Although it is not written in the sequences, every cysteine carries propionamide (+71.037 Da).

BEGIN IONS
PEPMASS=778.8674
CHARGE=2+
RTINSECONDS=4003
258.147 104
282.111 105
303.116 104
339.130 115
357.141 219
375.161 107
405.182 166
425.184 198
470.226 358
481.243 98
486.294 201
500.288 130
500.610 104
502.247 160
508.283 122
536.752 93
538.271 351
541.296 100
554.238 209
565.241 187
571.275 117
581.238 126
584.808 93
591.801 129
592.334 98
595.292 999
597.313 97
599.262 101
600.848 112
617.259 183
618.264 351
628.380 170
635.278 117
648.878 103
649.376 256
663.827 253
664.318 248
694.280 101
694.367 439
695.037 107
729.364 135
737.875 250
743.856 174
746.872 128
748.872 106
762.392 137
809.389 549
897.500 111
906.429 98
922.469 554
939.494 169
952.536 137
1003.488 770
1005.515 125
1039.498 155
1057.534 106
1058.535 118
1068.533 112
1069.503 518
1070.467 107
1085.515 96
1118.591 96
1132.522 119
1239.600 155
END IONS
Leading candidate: ETSGLM[Oxidation]LDVGPYMK
ID confidence: firm
Mods: oxidation on M6; Elemental formula: C67H109N15O23S2; Calculated monoisotopic mass: 1555.7262 Da; Cleavages seen: 9 of 13; Measured neutral mass: 1555.720 Da
Annotation: internal-SGL at 258.147 | b(4)-H2O at 357.141 | internal-SGLM[Oxidation] at 405.182 | b(5)-H2O at 470.226 | y(4) at 538.271 | b(6)-CH4SO at 571.275 | y(10)++ at 591.801 | y(5) at 595.292 | b(6)-H2O at 617.259 | b(6) at 635.278 | y(12)++ at 663.827 | y(6) at 694.367 | p-CH4SO++ at 746.872 | y(7) at 809.389 | y(8) at 922.469 | y(9)-CH4SO at 1005.515 | y(9) at 1069.503 | y(10)-CH4SO at 1118.591 | y(11) at 1239.600

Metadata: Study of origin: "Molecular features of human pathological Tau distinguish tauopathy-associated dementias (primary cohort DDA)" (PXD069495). The biological material was derived from Homo sapiens. Protease used: trypsin. These spectra were measured on timsTOF Pro.